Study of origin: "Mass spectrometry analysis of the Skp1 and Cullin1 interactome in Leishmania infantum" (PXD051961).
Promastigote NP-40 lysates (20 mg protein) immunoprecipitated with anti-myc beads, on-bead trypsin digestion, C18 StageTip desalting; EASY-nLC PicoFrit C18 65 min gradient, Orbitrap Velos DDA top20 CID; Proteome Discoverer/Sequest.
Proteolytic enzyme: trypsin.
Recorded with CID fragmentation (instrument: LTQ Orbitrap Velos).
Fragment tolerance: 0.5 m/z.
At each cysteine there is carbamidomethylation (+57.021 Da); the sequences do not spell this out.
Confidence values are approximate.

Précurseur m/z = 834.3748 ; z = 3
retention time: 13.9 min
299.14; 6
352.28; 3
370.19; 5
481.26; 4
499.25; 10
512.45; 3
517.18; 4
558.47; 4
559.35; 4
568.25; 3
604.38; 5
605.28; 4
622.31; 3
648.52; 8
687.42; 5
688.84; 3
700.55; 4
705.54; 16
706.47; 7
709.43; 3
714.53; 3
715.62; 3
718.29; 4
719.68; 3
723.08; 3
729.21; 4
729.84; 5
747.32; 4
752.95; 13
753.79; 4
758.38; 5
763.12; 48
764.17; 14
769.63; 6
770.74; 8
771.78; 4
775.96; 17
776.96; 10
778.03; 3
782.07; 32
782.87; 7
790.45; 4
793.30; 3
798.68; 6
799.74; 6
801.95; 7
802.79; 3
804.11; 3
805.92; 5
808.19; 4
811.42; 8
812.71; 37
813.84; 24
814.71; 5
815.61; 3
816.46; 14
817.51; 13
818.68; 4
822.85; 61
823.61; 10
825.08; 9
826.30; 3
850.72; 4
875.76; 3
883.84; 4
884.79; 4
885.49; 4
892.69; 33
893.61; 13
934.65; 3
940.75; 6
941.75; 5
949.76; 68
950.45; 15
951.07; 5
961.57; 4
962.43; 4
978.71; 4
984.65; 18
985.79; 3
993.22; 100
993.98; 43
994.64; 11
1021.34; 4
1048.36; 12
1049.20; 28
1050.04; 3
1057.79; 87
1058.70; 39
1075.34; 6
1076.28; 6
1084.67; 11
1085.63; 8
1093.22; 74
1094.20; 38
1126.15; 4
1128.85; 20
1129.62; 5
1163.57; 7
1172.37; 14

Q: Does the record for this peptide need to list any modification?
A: The answer is no.

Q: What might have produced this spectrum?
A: {"GTSAAESNCVDNSNAGDHGVIQAAR": "almost certain"}

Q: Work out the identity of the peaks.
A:
558.47 y5
714.53 y7
648.52 y13++
763.12 y15++
812.71 y16++
892.69 y17++
949.76 y18++
993.22 y19++
1057.79 y20++
752.95 y22+++
1172.37 y23++
782.07 y23+++
517.18 b6
718.29 b8
499.25 b6-H2O
705.54 y14++ or y20+++
1093.22 y21++ or b22++
1128.85 y22++ or b23++

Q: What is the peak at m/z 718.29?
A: m/z 718.29, ion b8, the first 8 residues (GTSAAESN), charge 1+.

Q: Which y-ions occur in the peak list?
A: y5, y7, y13, y15, y16, y17, y18, y19, y20, y22 and y23.

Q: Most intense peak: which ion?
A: The identity of the m/z 993.22 peak is y19++: the last 19 residues (SNCVDNSNAGDHGVIQAAR), charge 2+.

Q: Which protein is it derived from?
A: Large ribosomal subunit protein uL29m (LINF_040007800, A0A6L0WI83), residues 239 to 263.